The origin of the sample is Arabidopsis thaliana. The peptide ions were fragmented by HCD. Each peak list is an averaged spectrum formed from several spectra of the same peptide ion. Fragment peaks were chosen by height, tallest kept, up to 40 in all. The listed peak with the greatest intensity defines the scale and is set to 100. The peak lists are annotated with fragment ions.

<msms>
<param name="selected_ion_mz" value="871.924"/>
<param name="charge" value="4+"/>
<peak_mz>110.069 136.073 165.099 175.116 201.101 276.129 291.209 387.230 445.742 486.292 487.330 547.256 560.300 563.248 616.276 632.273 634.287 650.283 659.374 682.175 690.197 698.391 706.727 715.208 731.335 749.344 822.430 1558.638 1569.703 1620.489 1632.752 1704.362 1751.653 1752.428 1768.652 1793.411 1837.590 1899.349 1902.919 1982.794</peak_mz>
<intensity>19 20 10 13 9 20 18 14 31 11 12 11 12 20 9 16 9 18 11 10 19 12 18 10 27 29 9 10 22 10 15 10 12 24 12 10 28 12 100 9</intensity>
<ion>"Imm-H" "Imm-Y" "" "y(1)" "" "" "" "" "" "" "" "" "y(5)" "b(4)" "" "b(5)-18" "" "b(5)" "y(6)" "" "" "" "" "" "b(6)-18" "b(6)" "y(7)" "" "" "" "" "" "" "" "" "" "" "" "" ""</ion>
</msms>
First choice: [+144.1021]-GM[+15.9949]VDSVFQAPMGTGTHHAVLSSYEYVSQGLR (60%) or anything else (40%)